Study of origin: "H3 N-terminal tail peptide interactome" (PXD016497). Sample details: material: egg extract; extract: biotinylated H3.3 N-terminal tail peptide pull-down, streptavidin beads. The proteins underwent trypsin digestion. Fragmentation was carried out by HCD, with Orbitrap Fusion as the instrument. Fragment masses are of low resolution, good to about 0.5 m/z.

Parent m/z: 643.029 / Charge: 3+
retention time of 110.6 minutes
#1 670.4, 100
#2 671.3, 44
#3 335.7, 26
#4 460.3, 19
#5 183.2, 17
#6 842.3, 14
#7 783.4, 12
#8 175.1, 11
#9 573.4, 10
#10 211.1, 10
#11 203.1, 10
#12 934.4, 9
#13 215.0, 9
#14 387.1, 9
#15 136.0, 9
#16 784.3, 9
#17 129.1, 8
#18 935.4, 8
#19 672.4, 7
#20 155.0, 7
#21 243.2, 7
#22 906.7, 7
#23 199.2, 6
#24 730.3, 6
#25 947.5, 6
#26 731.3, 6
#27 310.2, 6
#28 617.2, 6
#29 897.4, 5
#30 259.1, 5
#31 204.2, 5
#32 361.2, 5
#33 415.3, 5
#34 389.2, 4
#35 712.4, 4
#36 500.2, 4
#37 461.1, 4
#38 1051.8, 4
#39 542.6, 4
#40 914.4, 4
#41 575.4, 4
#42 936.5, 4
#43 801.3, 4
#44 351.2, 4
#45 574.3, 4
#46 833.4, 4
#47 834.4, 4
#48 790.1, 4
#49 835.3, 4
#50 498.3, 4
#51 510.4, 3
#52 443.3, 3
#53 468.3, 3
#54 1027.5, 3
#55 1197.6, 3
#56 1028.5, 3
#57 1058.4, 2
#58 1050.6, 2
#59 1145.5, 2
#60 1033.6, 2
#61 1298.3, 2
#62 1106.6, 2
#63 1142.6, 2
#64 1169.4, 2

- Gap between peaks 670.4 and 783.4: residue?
  The gap equals 113.0 and corresponds to leucine or isoleucine (L/I), which has a residue mass of 113.1.

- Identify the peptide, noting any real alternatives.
  VMQEEIFGPLLPIVSVR (99%)

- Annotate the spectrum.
  175.1 -> y1, 361.2 -> y3, 460.3 -> y4, 573.4 -> y5, 670.4 -> y6, 335.7 -> y6++, 783.4 -> y7, 1050.6 -> y10, 1197.6 -> y11, 914.4 -> y16++, 617.2 -> b5, 730.3 -> b6, 934.4 -> b8, 443.3 -> y4-NH3, 1033.6 -> y10-NH3, 712.4 -> b6-H2O, 203.1 -> a2, 461.1 -> y4 isotope, 574.3 -> y5 isotope, 671.3 -> y6 isotope